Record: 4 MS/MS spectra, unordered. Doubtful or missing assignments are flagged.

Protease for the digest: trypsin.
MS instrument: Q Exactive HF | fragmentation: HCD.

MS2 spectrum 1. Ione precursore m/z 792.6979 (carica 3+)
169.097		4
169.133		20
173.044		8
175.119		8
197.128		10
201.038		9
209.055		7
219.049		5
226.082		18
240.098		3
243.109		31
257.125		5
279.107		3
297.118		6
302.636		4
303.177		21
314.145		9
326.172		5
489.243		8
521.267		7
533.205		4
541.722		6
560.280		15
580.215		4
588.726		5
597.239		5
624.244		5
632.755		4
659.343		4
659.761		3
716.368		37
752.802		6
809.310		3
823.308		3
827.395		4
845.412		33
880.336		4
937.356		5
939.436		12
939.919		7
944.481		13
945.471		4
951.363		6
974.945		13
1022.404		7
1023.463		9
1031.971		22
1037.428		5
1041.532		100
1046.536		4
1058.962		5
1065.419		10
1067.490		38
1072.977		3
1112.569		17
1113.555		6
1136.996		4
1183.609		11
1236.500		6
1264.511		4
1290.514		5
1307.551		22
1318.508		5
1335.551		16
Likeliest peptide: no peptide assigned

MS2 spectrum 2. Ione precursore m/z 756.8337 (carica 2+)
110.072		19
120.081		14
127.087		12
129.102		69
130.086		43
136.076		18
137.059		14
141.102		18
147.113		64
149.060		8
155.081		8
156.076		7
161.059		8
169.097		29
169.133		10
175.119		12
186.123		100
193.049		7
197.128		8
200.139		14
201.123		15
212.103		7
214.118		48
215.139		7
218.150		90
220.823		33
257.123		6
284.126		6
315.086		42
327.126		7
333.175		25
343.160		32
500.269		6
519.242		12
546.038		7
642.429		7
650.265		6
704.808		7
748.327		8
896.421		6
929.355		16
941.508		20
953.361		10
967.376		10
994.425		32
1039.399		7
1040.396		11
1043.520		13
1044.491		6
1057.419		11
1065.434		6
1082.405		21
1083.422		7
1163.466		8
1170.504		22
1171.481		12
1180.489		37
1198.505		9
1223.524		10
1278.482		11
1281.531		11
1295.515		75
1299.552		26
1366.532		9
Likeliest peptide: NVELQC[+57.0215]LDADDAK with a sodium ion in place of a proton (+21.982 Da); the site is not settled (fairly high)
Peak identities: 129.102 is y1-H2O | 130.086 is y1-NH3 | 147.113 is y1 | 186.123 is a2 | 200.139 is y2-H2O | 201.123 is y2-NH3 | 214.118 is b2 | 218.150 is y2 | 333.175 is y3 | 343.160 is b3 | 519.242 is y5 | 929.355 is y8 | 994.425 is b8 | 1040.396 is y9-NH3 | 1057.419 is y9 | 1163.466 is b10-NH3 | 1170.504 is y10 | 1180.489 is b10 | 1278.482 is b11-NH3 | 1281.531 is y11-H2O | 1295.515 is b11 | 1299.552 is y11

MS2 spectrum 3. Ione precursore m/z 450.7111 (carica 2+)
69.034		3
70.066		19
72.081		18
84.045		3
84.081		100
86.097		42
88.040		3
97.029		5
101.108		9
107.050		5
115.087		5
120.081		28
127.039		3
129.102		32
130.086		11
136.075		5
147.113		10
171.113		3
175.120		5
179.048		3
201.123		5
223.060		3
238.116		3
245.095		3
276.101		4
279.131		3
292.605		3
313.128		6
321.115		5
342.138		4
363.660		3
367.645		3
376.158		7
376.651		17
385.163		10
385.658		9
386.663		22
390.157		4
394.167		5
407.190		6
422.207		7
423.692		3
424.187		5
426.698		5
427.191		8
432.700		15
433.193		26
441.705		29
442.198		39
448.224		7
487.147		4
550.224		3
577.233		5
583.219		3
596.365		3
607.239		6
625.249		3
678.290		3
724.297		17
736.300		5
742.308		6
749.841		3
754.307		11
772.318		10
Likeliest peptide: LSVPDGFK with a calcium ion in place of two protons (+37.947 Da) (unlocalised) (fairly high)
Peak identities: 70.066 is imm(P) | 72.081 is imm(V) | 84.081 is imm(K-NH3) | 86.097 is imm(L/I) | 101.108 is imm(K) | 120.081 is imm(F) | 129.102 is y1-H2O | 130.086 is y1-NH3 | 147.113 is y1 | 201.123 is b2 | 292.605 is y5-NH3²⁺ | 342.138 is y6-NH3²⁺ | 385.163 is y7-H2O²⁺ | 385.658 is y7-NH3²⁺ | 394.167 is y7²⁺ | 441.705 is precursor-H2O²⁺ | 442.198 is precursor-NH3²⁺ | 487.147 is y4-NH3 | 550.224 is b5 | 583.219 is y5-H2O | 607.239 is b6 | 736.300 is b7-H2O | 754.307 is b7

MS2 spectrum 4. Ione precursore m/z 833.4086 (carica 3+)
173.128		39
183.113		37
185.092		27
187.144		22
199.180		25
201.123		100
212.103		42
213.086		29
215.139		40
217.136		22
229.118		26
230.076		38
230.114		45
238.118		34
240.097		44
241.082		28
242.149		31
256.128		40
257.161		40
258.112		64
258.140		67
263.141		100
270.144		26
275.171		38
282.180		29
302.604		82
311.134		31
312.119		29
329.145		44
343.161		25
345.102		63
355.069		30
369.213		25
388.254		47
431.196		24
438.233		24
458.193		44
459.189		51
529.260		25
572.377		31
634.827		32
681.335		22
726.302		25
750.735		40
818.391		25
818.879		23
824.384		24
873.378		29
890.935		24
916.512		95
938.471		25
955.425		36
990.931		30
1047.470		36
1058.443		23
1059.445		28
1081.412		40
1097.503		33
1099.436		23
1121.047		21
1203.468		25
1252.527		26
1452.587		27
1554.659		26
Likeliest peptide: QEAFLENEDLGNSLGSAEALLQK with a sodium ion in place of a proton (+21.982 Da); the site is not settled (low)
Peak identities: 230.114 is a2 | 240.097 is b2-H2O | 241.082 is b2-NH3 | 257.161 is y2-H2O | 258.112 is b2 | 258.140 is y2-NH3 | 275.171 is y2 | 311.134 is b3-H2O | 312.119 is b3-NH3 | 329.145 is b3 | 388.254 is y3 | 459.189 is b4-NH3 | 572.377 is y5 | 890.935 is y17²⁺ | 916.512 is y9 | 1081.412 is b9-NH3 | 1121.047 is y21²⁺ | 1452.587 is b13-NH3